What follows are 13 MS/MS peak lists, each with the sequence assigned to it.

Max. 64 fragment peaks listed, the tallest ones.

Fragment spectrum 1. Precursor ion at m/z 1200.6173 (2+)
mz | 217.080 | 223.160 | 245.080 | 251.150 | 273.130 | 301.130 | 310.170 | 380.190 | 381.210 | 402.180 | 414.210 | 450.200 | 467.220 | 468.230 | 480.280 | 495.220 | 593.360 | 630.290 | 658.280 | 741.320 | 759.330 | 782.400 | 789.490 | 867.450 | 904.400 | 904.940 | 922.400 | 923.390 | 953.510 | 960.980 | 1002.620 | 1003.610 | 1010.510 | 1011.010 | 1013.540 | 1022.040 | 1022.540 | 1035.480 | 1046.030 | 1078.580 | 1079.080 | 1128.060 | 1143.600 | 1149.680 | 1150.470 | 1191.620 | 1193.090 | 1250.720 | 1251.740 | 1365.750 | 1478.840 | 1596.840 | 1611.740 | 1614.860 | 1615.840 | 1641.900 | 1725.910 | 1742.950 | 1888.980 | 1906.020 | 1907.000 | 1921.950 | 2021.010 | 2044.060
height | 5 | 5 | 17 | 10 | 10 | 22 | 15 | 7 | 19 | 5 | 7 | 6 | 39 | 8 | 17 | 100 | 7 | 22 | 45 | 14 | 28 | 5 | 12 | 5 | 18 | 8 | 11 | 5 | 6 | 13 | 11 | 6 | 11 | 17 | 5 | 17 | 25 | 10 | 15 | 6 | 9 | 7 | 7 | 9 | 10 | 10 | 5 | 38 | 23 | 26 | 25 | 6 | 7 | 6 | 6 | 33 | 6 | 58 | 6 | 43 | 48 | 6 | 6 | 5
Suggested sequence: DELHYTYLDTFGRPVIVAYK, probability 99%
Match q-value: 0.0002; Neutral mass: 2399.220 Da; Cleavage: one end was not made by the enzyme; Stretches of unproven order: D1-E2, G12-R13, P14-V15, Y19-K20
Interpreted peaks: b4 495.220 | y15 1742.950 | b5 658.280 | y16 1906.020 | y11 1250.720 | y14 1641.900 | b6 759.330 | y12 1365.750 | y13 1478.840 | y17(2+) 13C 1022.540 | int HY 301.130 | a5 630.290 | y3 381.210 | b17(2+) 13C 1011.010 | b2 245.080 | y4 480.280 | y17(2+) 1022.040 | b18(2+) 1046.030 | b6-18 741.320 | b16(2+) 960.980 | y7 789.490 | y9 1002.620 | b7 922.400 | b17(2+) 1010.510 | precursor-18(2+) 1191.620 | int LH 251.150 | b8 1035.480 | y18(2+) 13C 1079.080 | y10 1149.680 | y5 593.360 | int ELH 380.190 | b13 1611.740 | y16-17 1888.980 | y18(2+) 1078.580 | y16(2+) 953.510 | y15-17 1725.910 | y17-17(2+) 1013.540 | int HYT 402.180 | a2 217.080

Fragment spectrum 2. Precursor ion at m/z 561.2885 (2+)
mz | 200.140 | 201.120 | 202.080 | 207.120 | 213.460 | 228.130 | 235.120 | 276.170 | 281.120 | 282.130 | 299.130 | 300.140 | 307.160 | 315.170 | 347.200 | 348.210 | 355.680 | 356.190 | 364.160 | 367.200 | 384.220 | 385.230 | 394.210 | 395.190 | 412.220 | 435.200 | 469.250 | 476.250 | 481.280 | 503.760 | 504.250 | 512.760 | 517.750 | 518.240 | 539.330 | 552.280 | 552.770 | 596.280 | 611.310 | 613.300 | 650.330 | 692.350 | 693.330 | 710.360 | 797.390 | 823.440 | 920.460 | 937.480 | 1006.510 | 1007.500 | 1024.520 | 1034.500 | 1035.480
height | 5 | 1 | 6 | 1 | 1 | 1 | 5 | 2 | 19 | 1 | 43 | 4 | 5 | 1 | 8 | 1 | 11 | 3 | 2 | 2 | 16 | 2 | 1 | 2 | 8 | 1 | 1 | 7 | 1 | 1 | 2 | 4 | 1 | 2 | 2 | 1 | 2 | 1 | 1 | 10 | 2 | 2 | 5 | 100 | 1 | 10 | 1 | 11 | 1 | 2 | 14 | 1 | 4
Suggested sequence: PSNLPHEATR, probability 99%
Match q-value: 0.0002; Neutral mass: 1120.562 Da; Cleavage: one end was not made by the enzyme; Stretches of unproven order: T9-R10
Interpreted peaks: y6 710.360 | b3 299.130 | b3-18 281.120 | y9 1024.520 | y6(2+) 355.680 | y8 937.480 | y5 613.300 | y7 823.440 | b4 412.220 | y3 347.200 | y4 476.250 | int SN 202.080 | int PH 235.120 | y6-17 693.330 | y5(2+) 307.160 | y9(2+) 512.760 | precursor-17(2+) 552.770 | int PHE 364.160 | b4-17 395.190 | y2 276.170 | y6-18 692.350 | y9-17(2+) 504.250 | y9-17 1007.500 | int PHEA 435.200 | y8(2+) 469.250 | precursor-18(2+) 552.280 | b4-18 394.210 | y9-18 1006.510 | y5-17 596.280 | y8-17 920.460 | y9-18(2+) 503.760

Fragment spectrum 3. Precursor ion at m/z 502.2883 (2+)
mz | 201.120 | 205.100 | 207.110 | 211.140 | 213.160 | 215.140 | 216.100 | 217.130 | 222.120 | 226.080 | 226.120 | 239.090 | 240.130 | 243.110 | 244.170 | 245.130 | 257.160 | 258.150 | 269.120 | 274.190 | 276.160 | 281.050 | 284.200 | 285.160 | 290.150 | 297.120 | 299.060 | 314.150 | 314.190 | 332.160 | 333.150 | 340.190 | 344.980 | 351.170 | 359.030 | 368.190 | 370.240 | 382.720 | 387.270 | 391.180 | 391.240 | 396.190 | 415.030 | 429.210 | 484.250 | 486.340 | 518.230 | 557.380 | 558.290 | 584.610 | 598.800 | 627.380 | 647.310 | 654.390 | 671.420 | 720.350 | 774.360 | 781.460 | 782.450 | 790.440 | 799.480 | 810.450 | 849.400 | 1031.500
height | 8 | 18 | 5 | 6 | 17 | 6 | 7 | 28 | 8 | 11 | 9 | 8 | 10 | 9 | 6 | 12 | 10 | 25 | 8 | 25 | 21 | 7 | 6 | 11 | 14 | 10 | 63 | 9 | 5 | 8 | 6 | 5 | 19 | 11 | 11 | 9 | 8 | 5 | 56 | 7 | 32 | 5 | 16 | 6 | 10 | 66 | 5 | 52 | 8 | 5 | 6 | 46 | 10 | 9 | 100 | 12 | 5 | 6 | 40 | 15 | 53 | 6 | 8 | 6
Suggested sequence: GFQNAVLVR, probability 99%
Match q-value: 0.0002; Neutral mass: 1002.562 Da; Cleavage: one end was not made by the enzyme; Stretches of unproven order: G1-F2, V8-R9
Interpreted peaks: y6 671.420 | y4 486.340 | y3 387.270 | y7 799.480 | y5 557.380 | y7-17 782.450 | y2 274.190 | b2 205.100 | int VL 213.160 | y2-17 257.160 | int QN 243.110 | y6-17 654.390 | y3-17 370.240 | b3 333.150 | b5 518.230

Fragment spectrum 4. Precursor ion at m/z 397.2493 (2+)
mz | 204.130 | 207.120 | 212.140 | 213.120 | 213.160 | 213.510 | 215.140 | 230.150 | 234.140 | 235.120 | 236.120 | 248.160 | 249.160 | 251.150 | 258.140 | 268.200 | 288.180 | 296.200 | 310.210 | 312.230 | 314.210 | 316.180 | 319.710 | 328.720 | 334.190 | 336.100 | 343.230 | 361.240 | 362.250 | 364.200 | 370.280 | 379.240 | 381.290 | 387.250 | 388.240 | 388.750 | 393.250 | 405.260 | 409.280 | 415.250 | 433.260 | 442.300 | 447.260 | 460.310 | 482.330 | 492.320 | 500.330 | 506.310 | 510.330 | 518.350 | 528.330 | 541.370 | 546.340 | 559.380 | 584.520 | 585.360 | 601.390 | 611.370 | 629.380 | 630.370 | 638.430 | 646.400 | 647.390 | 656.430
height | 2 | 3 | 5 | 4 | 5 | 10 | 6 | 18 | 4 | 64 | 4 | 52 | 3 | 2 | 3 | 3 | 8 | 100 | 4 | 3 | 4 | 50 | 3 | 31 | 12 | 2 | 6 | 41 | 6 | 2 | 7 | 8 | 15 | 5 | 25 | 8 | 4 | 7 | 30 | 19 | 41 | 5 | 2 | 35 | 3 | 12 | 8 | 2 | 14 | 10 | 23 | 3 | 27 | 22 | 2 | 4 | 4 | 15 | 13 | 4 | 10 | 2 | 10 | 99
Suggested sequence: HPVVLTK, probability 99%
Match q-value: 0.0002; Neutral mass: 792.484 Da; Cleavage: one end was not made by the enzyme; Stretches of unproven order: none
Interpreted peaks: y6 656.430 | b2 235.120 | y2 248.160 | b3-18 316.180 | y3 361.240 | b4 433.260 | y4 460.310 | y6(2+) 328.720 | int PVVL 409.280 | b5 546.340 | precursor-18(2+) 388.240 | b5-18 528.330 | y5 559.380 | b4-18 415.250 | y2-18 230.150 | int PVVLT 510.330 | b6-18 629.380 | b3 334.190 | b6 647.390 | y6-18 638.430 | a4 405.260 | int LT 215.140 | y3-18 343.230 | y4-18 442.300 | int VL 213.160 | y6-18(2+) 319.710 | y5-18 541.370 | int VVL 312.230 | a2 207.120

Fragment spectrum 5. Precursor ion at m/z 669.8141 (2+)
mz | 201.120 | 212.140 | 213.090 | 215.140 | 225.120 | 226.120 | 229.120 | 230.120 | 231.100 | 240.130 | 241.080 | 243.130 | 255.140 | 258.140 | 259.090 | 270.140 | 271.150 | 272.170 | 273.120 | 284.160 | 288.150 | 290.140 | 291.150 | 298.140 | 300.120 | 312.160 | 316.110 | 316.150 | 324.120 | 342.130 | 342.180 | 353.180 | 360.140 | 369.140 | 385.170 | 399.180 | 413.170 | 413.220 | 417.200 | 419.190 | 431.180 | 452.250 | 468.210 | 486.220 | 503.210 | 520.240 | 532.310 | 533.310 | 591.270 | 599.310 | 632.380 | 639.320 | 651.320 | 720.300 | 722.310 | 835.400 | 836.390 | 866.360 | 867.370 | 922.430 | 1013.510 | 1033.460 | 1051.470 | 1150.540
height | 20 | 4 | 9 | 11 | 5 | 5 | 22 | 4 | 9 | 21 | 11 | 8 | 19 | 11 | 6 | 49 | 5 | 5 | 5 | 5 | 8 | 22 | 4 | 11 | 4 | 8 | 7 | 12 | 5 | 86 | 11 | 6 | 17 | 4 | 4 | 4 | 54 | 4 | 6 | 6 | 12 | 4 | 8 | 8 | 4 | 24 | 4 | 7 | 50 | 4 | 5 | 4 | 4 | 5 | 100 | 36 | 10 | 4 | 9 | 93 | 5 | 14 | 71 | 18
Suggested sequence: TSVESIMATEDR, probability 99%
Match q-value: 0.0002; Neutral mass: 1337.614 Da; Cleavage: one end was not made by the enzyme; Stretches of unproven order: T1-S2, E10-R12
Interpreted peaks: y6 722.310 | y8 922.430 | y9 1051.470 | y5 591.270 | b3-18 270.140 | y7 835.400 | y4 520.240 | int VE 229.120 | y10 1150.540 | y9-18 1033.460 | int SVE 316.150 | int SVE-18 298.140 | b3 288.150 | b5-18 486.220 | b4 417.200 | y3 419.190 | y2-17 273.120 | b6-18 599.310 | y4-17 503.210 | b4-18 399.180

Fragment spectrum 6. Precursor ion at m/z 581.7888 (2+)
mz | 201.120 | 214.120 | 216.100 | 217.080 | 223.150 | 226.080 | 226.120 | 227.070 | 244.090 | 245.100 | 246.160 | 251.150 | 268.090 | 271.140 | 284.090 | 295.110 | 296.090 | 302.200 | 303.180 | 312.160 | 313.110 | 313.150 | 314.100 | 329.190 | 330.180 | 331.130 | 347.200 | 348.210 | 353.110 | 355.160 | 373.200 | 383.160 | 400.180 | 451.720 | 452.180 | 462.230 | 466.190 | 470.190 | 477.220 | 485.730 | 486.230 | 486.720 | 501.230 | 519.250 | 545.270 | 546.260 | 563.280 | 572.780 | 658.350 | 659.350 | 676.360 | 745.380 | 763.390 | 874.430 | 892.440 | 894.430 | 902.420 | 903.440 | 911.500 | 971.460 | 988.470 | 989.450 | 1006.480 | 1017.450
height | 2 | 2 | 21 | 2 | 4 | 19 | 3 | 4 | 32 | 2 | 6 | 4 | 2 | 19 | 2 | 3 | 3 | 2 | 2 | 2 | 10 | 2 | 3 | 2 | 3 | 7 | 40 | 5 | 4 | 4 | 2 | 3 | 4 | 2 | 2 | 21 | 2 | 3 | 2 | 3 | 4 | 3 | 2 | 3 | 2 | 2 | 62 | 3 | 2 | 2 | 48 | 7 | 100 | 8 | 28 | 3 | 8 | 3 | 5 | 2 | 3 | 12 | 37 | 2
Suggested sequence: GVNESLTDTAR, probability 99%
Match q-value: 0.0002; Neutral mass: 1161.563 Da; Cleavage: one end was not made by the enzyme; Stretches of unproven order: G1-V2
Interpreted peaks: y7 763.390 | y5 563.280 | y6 676.360 | y3 347.200 | y9 1006.480 | y8 892.440 | y4 462.230 | b3 271.140 | y9-17 989.450 | y8-18 874.430 | y7-18 745.380 | y2 246.160 | b4 400.180 | y3-17 330.180 | b10 988.470 | precursor-18(2+) 572.780 | b5-17 470.190 | b4-17 383.160 | y5-17 546.260 | int VN 214.120 | y7-18(2+) 373.200 | y5-18 545.270 | y3-18 329.190 | int ES 217.080 | y6-18 658.350

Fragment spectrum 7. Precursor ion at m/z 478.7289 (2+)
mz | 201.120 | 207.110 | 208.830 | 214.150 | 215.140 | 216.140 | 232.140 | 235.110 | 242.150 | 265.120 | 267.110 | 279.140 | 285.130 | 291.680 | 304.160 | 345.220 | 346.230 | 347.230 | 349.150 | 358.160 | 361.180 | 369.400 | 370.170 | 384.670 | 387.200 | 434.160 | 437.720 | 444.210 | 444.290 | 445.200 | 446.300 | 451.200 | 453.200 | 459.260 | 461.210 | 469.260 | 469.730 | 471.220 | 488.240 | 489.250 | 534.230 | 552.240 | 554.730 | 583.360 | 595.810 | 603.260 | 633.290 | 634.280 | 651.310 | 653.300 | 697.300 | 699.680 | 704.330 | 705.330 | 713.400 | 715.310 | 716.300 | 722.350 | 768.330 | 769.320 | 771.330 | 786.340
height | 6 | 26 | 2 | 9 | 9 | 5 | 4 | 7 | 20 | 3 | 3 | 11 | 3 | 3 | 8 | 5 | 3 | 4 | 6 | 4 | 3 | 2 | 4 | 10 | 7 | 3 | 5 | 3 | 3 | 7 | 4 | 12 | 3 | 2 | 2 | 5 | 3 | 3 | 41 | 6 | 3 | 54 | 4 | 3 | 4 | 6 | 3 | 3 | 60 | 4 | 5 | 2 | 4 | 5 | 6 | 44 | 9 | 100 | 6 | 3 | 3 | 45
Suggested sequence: GLAYTM[Oxidation]ER, probability 99%
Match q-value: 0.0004; Neutral mass: 955.443 Da; Cleavage: one end was not made by the enzyme; Stretches of unproven order: G1-L2, E7-R8
Interpreted peaks: y6-64 722.350 | y5-64 651.310 | y4 552.240 | y6 786.340 | y5 715.310 | b3 242.150 | y3 451.200 | y6-18(2+) 384.670 | y2 304.160 | b4-18 387.200 | y5-18(2+) 349.150 | y6-18 768.330 | y5-18 697.300 | y5(2+) 358.160 | b6 653.300 | precursor-18(2+) 469.730 | y6-17 769.320 | y4-18 534.230

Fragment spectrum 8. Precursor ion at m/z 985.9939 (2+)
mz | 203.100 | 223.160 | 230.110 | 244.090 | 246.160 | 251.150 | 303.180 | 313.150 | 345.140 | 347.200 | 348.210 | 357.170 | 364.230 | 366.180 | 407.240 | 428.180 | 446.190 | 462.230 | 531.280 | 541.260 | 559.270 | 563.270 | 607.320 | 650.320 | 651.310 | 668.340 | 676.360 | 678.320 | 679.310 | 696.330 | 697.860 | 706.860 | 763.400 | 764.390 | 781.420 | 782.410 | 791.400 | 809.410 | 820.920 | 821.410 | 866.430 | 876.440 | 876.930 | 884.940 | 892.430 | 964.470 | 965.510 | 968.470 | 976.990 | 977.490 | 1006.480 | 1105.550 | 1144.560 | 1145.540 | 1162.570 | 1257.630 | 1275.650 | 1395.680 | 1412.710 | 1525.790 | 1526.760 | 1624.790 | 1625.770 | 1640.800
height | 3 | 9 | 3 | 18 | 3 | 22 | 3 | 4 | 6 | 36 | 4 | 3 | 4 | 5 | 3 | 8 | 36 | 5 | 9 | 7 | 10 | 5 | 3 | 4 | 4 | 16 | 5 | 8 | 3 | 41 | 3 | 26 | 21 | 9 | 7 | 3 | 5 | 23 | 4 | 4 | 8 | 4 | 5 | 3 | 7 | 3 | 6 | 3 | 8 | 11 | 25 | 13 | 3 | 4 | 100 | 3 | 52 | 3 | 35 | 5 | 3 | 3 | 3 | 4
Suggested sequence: TTQDIHLGVNESLTDTAR, probability 99%
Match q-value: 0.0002; Neutral mass: 1969.973 Da; Cleavage: one end was not made by the enzyme; Stretches of unproven order: A17-R18
Interpreted peaks: y11 1162.570 | y12 1275.650 | b6 696.330 | y3 347.200 | b4 446.190 | y13 1412.710 | y13(2+) 706.860 | y9 1006.480 | b7 809.410 | int IH 251.150 | y7 763.400 | int QD 244.090 | y10 1105.550 | precursor-17(2+) 977.490 | b5 559.270 | b10-18(2+) 531.280 | precursor-18(2+) 976.990 | b6-18 678.320 | b8 866.430 | b4-18 428.180 | a7 781.420 | b5-18 541.260 | y8 892.430 | b9 965.510 | int TQD 345.140 | y5 563.270 | b7-18 791.400 | y4 462.230 | y14 1525.790 | y6 676.360 | y16-17(2+) 876.440 | y15 1640.800 | y11-17 1145.540 | y15(2+) 820.920 | b3-18 313.150 | y16(2+) 884.940 | y2 246.160 | int HLGV 407.240 | b6-17 679.310 | y13-18(2+) 697.860 | b2 203.100 | y13-17 1395.680 | b15 1624.790 | y12-18 1257.630 | y11-18 1144.560

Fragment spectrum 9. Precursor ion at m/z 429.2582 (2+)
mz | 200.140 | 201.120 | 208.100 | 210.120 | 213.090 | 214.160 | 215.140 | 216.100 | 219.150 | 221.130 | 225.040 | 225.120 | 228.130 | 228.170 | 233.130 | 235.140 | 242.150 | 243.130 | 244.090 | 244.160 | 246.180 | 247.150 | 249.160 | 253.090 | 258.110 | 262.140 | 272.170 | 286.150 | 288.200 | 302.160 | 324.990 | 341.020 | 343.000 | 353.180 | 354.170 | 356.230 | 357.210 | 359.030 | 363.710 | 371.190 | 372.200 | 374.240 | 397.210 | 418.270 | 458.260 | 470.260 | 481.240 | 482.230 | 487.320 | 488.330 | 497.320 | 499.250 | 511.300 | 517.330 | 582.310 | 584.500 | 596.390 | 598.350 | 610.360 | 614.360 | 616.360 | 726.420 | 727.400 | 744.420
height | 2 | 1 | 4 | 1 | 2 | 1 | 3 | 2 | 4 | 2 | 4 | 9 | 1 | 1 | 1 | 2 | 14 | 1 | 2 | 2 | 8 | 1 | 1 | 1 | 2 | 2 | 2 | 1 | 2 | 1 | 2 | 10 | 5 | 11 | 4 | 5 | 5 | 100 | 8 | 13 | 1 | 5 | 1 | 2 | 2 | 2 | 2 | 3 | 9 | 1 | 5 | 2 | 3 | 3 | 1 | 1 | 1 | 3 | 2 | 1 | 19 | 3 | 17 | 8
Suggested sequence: LQELQVK, probability 99%
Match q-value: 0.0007; Neutral mass: 856.502 Da; Cleavage: one end was not made by the enzyme; Stretches of unproven order: V6-K7
Interpreted peaks: y5 616.360 | y6-17 727.400 | b2 242.150 | b3 371.190 | b3-18 353.180 | b2-17 225.120 | y4 487.320 | y2 246.180 | y6-18(2+) 363.710 | y6 744.420 | y3-17 357.210 | y3 374.240 | y5-18 598.350 | int ELQV 470.260 | int QELQ 499.250 | y4(2+) 244.160 | y2-18 228.170

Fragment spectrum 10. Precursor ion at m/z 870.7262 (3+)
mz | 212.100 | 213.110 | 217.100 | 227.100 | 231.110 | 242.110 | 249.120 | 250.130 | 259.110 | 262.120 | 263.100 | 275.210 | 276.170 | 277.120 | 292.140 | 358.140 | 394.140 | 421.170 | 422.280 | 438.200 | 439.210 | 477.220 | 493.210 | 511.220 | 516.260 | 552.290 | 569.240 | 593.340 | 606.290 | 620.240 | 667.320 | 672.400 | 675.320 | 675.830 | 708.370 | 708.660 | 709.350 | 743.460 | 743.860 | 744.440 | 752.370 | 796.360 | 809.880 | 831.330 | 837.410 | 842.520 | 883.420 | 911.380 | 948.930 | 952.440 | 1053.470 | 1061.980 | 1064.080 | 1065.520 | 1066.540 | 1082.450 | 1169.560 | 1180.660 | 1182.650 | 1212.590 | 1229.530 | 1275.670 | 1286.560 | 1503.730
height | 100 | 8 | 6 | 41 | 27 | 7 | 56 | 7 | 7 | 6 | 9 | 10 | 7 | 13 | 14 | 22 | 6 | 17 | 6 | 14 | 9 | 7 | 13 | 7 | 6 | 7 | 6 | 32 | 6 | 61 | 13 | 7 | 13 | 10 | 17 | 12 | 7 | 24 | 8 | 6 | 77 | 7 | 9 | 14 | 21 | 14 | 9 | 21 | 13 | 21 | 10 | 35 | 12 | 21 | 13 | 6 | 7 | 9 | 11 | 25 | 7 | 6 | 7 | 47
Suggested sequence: EFPNPEMFDPGHFLDEN[Deamidated]GNFKK, probability 98%
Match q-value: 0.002; Neutral mass: 2609.157 Da; Stretches of unproven order: E1-F2, P3-N4, P5-E6, P10-G11, G18-N19
Interpreted peaks: y13(2+) 752.370 | int PEMFD 620.240 | a2 249.120 | y13 1503.730 | y18(2+) 1061.980 | y5 593.340 | y10 1212.590 | y7 837.410 | y8 952.440 | y9 1065.520 | y6 708.370 | int PNPE 438.200 | int PGH 292.140 | int PGHFLD 667.320 | y16(2+) 948.930 | b2 277.120 | y11(2+) 675.320 | y2 275.210 | y18-17(2+) 1053.470 | int PGHF 439.210 | y15(2+) 883.420 | y14(2+) 809.880 | y13-17(2+) 743.860 | int FK 276.170 | b2-18 259.110 | int PGHFL 552.290 | int NF 262.120 | y3 422.280 | int PNPEM 569.240

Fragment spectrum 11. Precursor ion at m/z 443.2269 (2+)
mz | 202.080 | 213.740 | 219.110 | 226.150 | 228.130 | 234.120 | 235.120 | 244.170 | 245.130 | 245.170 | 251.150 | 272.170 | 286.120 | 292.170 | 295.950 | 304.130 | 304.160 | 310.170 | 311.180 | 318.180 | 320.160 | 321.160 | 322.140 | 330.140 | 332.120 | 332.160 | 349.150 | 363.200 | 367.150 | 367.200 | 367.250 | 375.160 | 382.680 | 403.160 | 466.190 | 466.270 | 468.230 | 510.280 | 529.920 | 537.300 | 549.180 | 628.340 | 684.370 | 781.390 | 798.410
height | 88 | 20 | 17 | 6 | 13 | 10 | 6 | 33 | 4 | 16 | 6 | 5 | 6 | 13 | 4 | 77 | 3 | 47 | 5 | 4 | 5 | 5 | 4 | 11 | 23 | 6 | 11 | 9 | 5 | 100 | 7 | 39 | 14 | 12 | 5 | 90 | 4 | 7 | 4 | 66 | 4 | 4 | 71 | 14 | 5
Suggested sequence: SNFAVGYK, probability 99%
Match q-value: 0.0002; Neutral mass: 884.439 Da; Cleavage: one end was not made by the enzyme; Stretches of unproven order: Y7-K8
Interpreted peaks: y3 367.200 | y4 466.270 | b2 202.080 | y6 684.370 | y5 537.300 | y2 310.170 | b3-17 332.120 | int FA 219.110 | y7-17 781.390 | b4-17 403.160 | b3 349.150 | y7 798.410 | a3 321.160 | int VGY 320.160 | int FAV 318.180

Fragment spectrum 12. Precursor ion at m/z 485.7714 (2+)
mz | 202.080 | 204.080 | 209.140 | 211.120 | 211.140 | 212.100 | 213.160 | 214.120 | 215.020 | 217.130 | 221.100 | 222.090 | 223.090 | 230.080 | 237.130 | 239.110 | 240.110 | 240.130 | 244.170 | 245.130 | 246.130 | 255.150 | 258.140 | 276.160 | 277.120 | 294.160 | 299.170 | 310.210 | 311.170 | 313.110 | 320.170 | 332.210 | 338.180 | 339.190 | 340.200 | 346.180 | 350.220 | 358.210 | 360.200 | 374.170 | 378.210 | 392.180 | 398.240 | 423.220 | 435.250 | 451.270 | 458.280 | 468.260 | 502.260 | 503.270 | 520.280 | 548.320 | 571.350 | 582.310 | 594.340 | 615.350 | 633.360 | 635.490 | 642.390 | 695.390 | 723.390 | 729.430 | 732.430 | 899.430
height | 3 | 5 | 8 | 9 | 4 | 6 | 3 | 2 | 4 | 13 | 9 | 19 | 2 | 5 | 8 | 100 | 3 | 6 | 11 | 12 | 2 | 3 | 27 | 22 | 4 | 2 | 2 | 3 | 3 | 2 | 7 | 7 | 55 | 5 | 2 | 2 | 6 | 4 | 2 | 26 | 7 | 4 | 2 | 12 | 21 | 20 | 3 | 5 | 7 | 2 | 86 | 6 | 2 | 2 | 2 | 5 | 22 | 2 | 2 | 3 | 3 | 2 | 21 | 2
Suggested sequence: THVLPFEK, probability 99%
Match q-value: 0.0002; Neutral mass: 969.528 Da; Cleavage: one end was not made by the enzyme; Stretches of unproven order: E7-K8
Interpreted peaks: b2 239.110 | y4 520.280 | b3 338.180 | y2-18 258.140 | int PFE 374.170 | y5 633.360 | y2 276.160 | y6 732.430 | y7(2+) 435.250 | b4 451.270 | b4-18(2+) 217.130 | int PF 245.130 | y3 423.220 | a2 211.120 | b2-18 221.100 | b3-18 320.170 | y4-18 502.260 | b5 548.320 | int HVL 350.220 | y5-18 615.350 | b6-18(2+) 339.190 | y6-17(2+) 358.210 | int FE 277.120 | b6 695.390 | int VL 213.160

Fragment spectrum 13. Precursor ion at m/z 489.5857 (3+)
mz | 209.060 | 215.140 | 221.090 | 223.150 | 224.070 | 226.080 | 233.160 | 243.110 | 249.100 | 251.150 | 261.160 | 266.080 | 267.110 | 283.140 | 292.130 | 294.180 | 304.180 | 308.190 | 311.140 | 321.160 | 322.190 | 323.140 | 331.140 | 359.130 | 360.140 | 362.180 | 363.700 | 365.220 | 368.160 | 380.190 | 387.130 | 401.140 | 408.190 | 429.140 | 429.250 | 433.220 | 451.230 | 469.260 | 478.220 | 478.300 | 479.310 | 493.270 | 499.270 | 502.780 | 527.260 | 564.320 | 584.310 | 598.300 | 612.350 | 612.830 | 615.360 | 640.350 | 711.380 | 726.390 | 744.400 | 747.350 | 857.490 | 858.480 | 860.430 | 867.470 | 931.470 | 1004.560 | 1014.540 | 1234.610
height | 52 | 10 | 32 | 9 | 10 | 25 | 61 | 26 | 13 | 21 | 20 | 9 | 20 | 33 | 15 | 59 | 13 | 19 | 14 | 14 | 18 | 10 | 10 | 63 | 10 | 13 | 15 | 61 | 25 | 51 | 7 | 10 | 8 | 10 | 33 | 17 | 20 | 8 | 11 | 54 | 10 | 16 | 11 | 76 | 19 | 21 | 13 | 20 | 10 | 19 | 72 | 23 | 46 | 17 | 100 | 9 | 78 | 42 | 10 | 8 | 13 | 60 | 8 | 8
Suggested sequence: NGAGYFLEHLAFK, probability 99%
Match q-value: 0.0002; Neutral mass: 1465.735 Da; Cleavage: one end was not made by the enzyme; Stretches of unproven order: N1-A3, F12-K13
Interpreted peaks: y6 744.400 | y7 857.490 | y8(2+) 502.780 | y5 615.360 | y3 365.220 | y8 1004.560 | y2 294.180 | y4 478.300 | y7(2+) 429.250 | b3 243.110 | int GYF 368.160 | b3-17 226.080 | int HL 251.150 | int EHLA 451.230 | int EH 267.110 | int FL 261.160 | y5(2+) 308.190 | y10(2+) 612.830 | int FLEH 527.260 | int HLA 322.190 | y6-18 726.390 | y6-18(2+) 363.700 | int AGY 292.130 | int YF 311.140 | y9(2+) 584.310 | int EH-18 249.100 | int HLAF 469.260

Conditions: Taxonomy: Rattus norvegicus. The protein sample was treated with trypsin for digestion. The peptides were measured on Q Exactive HF-X.